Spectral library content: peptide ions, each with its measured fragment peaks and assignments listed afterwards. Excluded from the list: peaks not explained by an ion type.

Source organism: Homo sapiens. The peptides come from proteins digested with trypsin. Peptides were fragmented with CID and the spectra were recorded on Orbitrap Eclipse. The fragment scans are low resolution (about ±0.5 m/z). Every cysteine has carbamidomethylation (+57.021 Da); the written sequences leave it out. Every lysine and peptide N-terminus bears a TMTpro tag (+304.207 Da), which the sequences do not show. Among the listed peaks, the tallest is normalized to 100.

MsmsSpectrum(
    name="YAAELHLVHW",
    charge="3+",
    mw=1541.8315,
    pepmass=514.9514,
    mass_to_charge=[159.1,188.1,205.1,342.2,346.3,402.8,441.2,442.3,447.0,458.6,467.4,495.4,502.9,538.4,539.3,551.9,554.4,555.3,601.5,610.4,611.4,670.0,691.5,692.5,739.4,740.4,804.5,852.5,853.5,933.5],
    i=[6,12,8,9,17,29,8,3,17,10,3,29,3,3,8,35,14,3,58,10,2,100,23,7,34,8,5,18,4,2],
    ion=["imm. W","y1-NH3","y1","y2","y5^2","y6^2","y3","y3 M+1","b9^3","y7-H2O^2","y7^2","b6^2","y8^2","y9^2","b2","b7^2","y4","y4 M+1","b8^2","b3","b3 M+1","b9^2","y5","y5 M+1","b4","b4 M+1","y6","b5","b5 M+1","y7"]
)
Conf.: 99%

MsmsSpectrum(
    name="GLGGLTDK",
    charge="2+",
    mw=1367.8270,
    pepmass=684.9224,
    mass_to_charge=[362.2,451.3,452.3,475.4,532.3,566.4,589.4,667.4,674.4,675.9,702.5,780.5,803.5,837.5,894.6,918.5,919.5,1007.6],
    i=[13,90,11,24,9,14,14,29,6,36,20,8,16,12,31,100,18,13],
    ion=["b1","y1","y1 M+1","b2","b3","y2","b4","y3","a5","precursor-H2O^2","b5","y4","b6","y5","y6","b7","b7 M+1","y7"]
)
Conf.: 99%